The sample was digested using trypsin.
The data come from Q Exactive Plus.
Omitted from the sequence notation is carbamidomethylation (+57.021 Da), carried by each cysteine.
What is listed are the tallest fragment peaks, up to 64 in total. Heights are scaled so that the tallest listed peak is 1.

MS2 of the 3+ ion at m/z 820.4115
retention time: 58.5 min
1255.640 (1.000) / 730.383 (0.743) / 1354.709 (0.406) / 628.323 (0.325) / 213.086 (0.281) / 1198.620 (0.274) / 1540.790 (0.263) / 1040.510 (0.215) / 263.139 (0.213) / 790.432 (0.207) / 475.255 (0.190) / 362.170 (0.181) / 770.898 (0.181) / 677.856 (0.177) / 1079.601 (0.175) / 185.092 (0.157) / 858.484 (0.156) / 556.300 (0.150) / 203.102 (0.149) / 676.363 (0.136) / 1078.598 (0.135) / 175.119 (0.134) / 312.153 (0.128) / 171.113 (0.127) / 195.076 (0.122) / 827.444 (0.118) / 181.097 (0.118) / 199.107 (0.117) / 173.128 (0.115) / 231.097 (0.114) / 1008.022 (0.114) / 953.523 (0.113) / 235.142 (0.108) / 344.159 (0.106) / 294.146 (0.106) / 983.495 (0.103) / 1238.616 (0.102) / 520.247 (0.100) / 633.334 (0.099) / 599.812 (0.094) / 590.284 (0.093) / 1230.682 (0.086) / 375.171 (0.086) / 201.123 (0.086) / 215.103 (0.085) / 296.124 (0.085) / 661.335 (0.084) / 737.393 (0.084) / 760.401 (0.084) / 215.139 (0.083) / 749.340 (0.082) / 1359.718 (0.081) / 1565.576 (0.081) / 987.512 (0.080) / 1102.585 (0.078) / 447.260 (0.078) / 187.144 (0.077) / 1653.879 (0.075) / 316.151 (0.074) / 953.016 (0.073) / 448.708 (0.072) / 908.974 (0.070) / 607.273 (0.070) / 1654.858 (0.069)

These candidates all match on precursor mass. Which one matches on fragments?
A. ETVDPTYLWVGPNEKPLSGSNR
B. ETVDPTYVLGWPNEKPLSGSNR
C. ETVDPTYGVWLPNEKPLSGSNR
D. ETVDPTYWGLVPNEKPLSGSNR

A fits best. Totals of matched b and y ions: 19 for A, 13 for B, 13 for C and 13 for D.

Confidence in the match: confident, 99%
Fragment annotation:
175.119 y(1)
520.247 y(5)
633.334 y(6)
730.383 y(7)
858.484 y(8)
987.512 y(9)
1198.620 y(11)
599.812 y(11)(2+)
1255.640 y(12)
628.323 y(12)(2+)
1354.709 y(13)
677.856 y(13)(2+)
1540.790 y(14)
770.898 y(14)(2+)
1653.879 y(15)
827.444 y(15)(2+)
908.974 y(16)(2+)
1008.022 y(18)(2+)
231.097 b(2)
1238.616 y(12)-NH3
213.086 b(2)-H2O
312.153 b(3)-H2O
203.102 a(2)
171.113 PT-CO internal
173.128 TV-CO internal
181.097 PT-H2O internal
199.107 PT internal
201.123 TV internal
215.103 VD internal
316.151 TVD internal
344.159 PTY-H2O internal
362.170 PTY internal
475.255 PTYL internal
661.335 PTYLW internal
760.401 PTYLWV internal